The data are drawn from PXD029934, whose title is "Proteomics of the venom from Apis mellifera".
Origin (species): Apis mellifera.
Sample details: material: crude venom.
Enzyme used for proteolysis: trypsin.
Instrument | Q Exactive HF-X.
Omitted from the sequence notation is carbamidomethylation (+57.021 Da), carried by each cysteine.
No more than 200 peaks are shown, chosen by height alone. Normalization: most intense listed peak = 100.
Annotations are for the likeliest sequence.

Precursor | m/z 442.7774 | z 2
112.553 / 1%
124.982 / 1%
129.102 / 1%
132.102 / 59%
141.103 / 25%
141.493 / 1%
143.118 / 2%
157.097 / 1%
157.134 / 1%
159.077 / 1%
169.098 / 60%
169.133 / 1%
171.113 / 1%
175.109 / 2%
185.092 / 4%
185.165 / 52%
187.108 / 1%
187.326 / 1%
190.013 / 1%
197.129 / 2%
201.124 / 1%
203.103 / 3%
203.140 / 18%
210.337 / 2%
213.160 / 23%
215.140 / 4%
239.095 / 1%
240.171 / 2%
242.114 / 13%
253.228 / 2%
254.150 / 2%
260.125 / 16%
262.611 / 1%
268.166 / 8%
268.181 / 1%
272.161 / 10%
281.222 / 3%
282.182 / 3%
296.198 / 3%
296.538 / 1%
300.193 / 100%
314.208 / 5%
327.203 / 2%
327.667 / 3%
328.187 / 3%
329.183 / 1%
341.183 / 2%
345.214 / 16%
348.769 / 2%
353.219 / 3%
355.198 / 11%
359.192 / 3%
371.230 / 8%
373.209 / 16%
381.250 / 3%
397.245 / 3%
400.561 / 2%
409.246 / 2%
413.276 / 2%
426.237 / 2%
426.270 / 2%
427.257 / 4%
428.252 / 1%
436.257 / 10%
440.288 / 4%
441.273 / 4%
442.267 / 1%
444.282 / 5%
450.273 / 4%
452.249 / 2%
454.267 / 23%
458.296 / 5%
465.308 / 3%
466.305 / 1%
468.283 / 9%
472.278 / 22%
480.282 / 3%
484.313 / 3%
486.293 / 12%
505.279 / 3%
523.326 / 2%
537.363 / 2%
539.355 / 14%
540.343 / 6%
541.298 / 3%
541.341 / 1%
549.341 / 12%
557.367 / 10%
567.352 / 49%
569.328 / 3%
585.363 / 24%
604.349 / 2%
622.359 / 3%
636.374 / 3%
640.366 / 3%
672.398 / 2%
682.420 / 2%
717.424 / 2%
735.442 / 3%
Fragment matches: [(300.193, "y3"), (169.098, "PA internal"), (132.102, "y1"), (185.165, "a2"), (567.352, "b6-H2O"), (141.103, "PA-CO internal"), (585.363, "b6"), (213.160, "b2"), (454.267, "b5-H2O"), (472.278, "b5"), (203.140, "y2"), (260.125, "TTG internal"), (373.209, "LTTG internal"), (242.114, "TTG-H2O internal"), (272.161, "TGL internal"), (557.367, "a6"), (268.166, "GLP internal"), (444.282, "a5"), (314.208, "b3"), (185.092, "TT-H2O internal"), (215.140, "LT internal"), (397.245, "b4-H2O"), (296.198, "b3-H2O"), (282.182, "y3-H2O"), (203.103, "TT internal"), (735.442, "b8-H2O"), (254.150, "TGL-H2O internal"), (197.129, "LT-H2O internal"), (413.276, "y4"), (143.118, "GL-CO internal"), (672.398, "y7"), (682.420, "b7"), (175.109, "TT-CO internal"), (159.077, "TG internal"), (171.113, "GL internal")]
Proposed peptides:
- VLTTGLPAL, probability 0.98
Elemental formula: C41H73N9O12; Error: +2.7 ppm; Backbone bonds with an ion: 6 of 8; From protein: Melittin (MELT, P01501); Location: 51-59; Species: Apis mellifera; Observed mass: 883.540 Da; Termini: one end was not made by the enzyme; Order not fixed by the main ion series: V1-L2, T4-G5